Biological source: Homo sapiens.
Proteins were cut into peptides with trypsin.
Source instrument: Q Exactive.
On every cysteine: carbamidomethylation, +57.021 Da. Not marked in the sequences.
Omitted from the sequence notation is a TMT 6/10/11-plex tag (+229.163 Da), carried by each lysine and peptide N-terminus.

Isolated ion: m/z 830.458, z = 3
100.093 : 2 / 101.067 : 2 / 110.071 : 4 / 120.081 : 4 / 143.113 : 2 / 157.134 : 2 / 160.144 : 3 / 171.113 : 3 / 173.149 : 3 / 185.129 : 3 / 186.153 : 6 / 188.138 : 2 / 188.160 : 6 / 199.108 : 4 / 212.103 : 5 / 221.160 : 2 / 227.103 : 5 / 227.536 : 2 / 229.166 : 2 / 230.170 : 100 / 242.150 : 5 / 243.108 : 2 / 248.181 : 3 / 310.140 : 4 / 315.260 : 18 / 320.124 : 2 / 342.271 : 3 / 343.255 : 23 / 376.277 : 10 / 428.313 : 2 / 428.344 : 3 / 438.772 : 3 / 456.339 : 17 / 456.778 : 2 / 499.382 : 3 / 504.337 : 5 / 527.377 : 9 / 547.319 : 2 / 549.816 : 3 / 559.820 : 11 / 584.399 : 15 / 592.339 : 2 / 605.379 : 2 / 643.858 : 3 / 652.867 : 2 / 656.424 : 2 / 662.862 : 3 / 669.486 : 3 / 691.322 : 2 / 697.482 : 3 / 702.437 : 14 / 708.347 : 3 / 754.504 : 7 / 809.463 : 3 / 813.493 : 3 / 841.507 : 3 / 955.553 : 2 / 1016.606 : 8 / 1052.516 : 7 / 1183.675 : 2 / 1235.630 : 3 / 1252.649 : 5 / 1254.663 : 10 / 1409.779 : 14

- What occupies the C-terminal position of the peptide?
  K = lysine.

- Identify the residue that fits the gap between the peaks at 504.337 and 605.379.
  The distance between the peaks is 101.042, which fits the residue mass of threonine (T), 101.048.

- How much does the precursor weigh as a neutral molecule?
  It comes to 2488.352 Da, via (m/z − 1.00728) × 3.

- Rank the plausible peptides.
  1. ILAGLGFDPEM[Oxidation]QNRPTQK, confident

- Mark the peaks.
  - imm. F, 120.08
- tag ion, 230.17
- internal-LAG, 242.15
- a(1), 315.26
- internal-GFD, 320.12
- b(1), 343.26
- y(1), 376.28
- a(2), 428.34
- b(2), 456.34
- a(3), 499.38
- y(2), 504.34
- b(3), 527.38
- b(4), 584.40
- y(3), 605.38
- a(5), 669.49
- b(5), 697.48
- y(4), 702.44
- b(6), 754.50
- y(5)-NH3, 841.51
- y(6)-NH3, 955.55
- b(8), 1016.61
- y(8)-CH4SO, 1183.68
- y(10)-CH4SO, 1409.78

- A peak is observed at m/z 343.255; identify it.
  The peak at m/z 343.255 belongs to b(1), i.e. the first residue (I), charge 1+.

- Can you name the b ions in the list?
  b1, b2, b3, b4, b5, b6 and b8.